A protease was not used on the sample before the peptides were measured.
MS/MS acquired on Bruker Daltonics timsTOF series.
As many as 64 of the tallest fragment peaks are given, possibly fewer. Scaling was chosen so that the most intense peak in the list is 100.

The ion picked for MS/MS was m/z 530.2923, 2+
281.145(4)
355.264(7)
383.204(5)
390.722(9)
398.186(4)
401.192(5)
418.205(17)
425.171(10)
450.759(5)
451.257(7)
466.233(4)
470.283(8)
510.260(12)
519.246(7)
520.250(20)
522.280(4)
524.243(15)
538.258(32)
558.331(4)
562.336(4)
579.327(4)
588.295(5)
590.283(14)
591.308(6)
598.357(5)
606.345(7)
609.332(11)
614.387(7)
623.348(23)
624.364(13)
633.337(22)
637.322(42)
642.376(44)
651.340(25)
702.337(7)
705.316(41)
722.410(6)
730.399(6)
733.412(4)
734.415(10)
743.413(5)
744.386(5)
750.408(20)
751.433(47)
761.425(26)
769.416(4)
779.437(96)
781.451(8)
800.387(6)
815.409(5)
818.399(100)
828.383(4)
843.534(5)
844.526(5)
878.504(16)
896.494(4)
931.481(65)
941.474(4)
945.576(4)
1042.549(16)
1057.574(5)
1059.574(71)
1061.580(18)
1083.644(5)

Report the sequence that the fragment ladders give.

The precursor ion (m/z 530.2923, charge 2+) has a neutral mass of 1058.570 Da.

The y ladder begins at 19.018 (water plus a proton) and is read from the C-terminus:
y2 281.145: +262.127 = possibly V + Y
y3 418.205: +137.060 = H
y4 519.246: +101.041 = T
y5 590.283: +71.037 = A
y6 705.316: +115.033 = D
y7 818.399: +113.083 = L/I
y8 931.481: +113.082 = L/I
Last y ion to MH+: 128.10 = K

From the N-terminus, the b series, with one proton (1.007) as its origin:
b(n) 355.264: +354.257 = unidentified residues
b(n) 470.283: +115.019 = D
b(n) 642.376: +172.093 = possibly A + T
b(n) 779.437: +137.061 = H
b(n) 878.504: +99.067 = V
Remaining mass between the last b ion and MH+ - H2O: 163.06 = Y

The spectrum matches KLLDATHVY, whose calculated mass is 1058.576 Da. These steps cannot tell L from I.

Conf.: 0.99
Interpreted peaks: 281.145 (y2+), 418.205 (y3+), 519.246 (y4+), 590.283 (y5+), 705.316 (y6+), 818.399 (y7+), 931.481 (y8+), 466.233 (y8++), 355.264 (b3+), 470.283 (b4+), 642.376 (b6+), 779.437 (b7+), 878.504 (b8+), 800.387 (y7-H2O+), 624.364 (b6-H2O+), 761.425 (b7-H2O+), 614.387 (a6+), 751.433 (a7+), 1059.574 (precursor+), 425.171 (internal DATH)